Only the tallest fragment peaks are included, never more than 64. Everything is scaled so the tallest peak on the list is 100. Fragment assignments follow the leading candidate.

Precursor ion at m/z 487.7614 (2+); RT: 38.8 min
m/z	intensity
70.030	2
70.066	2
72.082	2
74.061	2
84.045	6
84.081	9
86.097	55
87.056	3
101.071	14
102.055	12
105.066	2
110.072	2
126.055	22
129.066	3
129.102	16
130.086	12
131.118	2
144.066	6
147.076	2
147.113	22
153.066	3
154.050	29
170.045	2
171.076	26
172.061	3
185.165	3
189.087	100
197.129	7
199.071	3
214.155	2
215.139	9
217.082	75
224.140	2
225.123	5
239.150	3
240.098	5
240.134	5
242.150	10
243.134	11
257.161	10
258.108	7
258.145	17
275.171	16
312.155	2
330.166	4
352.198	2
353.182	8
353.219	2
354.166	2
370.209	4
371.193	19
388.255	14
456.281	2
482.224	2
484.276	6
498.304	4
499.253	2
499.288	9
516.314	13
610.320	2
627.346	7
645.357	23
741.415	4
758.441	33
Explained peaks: 84.045: Imm-E-H2O, 84.081: Imm-K-NH3, 86.097: Imm-L/I, 101.071: Imm-Q, 102.055: Imm-E, 129.102: y1-H2O, 130.086: y1-NH3, 147.113: y1, 189.087: a2, 199.071: b2-H2O, 214.155: int(QL-CO), 215.139: int(EL-CO), 217.082: b2, 225.123: int(EL-H2O), 240.098: int(EQ-H2O), 242.150: int(QL), 243.134: int(EL), 257.161: y2-H2O, 258.108: int(EQ), 258.145: y2-NH3, 275.171: y2, 312.155: b3-H2O, 330.166: b3, 353.182: int(LEQ-H2O), 370.209: int(QLQ), 371.193: int(LEQ), 388.255: y3, 484.276: int(LEQL), 498.304: y4-H2O, 499.253: int(EQLQ), 499.288: y4-NH3, 516.314: y4, 627.346: y5-H2O, 645.357: y5, 741.415: y6-NH3, 758.441: y6
First choice: SELEQLQK
Estimated probability: 99%
Modified residues: none
Formula: C41H71N11O16
Monoisotopic mass: 973.5080 Da
Precursor mass error: +0.2 ppm
Cleavages seen: 6 of 7

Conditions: The peptides come from proteins digested with trypsin. Instrument of acquisition: Q Exactive.